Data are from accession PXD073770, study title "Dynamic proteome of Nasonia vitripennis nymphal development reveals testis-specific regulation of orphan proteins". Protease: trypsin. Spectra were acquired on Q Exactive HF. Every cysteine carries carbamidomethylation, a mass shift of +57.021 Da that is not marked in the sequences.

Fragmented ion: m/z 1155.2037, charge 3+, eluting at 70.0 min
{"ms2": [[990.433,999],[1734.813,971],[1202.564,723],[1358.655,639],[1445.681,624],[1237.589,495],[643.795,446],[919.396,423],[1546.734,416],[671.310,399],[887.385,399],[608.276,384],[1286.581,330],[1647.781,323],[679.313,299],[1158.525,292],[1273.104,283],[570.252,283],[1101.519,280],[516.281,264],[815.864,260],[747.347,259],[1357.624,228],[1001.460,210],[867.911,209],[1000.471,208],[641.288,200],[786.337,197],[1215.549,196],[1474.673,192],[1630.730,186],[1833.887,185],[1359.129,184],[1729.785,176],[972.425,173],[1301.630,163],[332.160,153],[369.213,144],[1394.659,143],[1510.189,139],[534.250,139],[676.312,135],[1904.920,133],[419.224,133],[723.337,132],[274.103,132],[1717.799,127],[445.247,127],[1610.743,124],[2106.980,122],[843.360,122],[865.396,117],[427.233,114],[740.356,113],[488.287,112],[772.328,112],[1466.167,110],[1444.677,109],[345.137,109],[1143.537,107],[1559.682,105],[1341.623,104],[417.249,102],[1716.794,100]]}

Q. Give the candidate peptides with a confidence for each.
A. FPSLACAGDAPAGAASDAVSTTSGVTTLTDHDKSNA (confidence 85%); or PFSLACAGDAPAGAASDAVSTTSGVTTLTDHDKSNA (confidence 10%)

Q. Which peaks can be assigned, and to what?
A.
- 274.103: y3-NH3
- 332.160: b3
- 369.213: internal PSLA
- 417.249: a4
- 419.224: y4
- 427.233: b4-H2O
- 445.247: b4
- 488.287: a5
- 516.281: b5
- 534.250: y5
- 671.310: y6
- 676.312: b6
- 747.347: b7
- 786.337: y7
- 867.911: y17++
- 887.385: y8
- 919.396: b9
- 972.425: b10-H2O
- 990.433: b10
- 1000.471: y9
- 1101.519: y10
- 1158.525: b12
- 1202.564: y11
- 1215.549: b13
- 1237.589: y26++
- 1273.104: y27++
- 1286.581: b14
- 1301.630: y12
- 1341.623: y13-NH3
- 1357.624: b15
- 1358.655: y13
- 1359.129: y29++
- 1394.659: y30++
- 1445.681: y14
- 1474.673: y31++
- 1510.189: y32++
- 1546.734: y15
- 1559.682: b17
- 1630.730: b18
- 1647.781: y16
- 1716.794: y17-H2O
- 1717.799: y17-NH3
- 1729.785: b19
- 1734.813: y17
- 1833.887: y18
- 1904.920: y19
- 2106.980: y21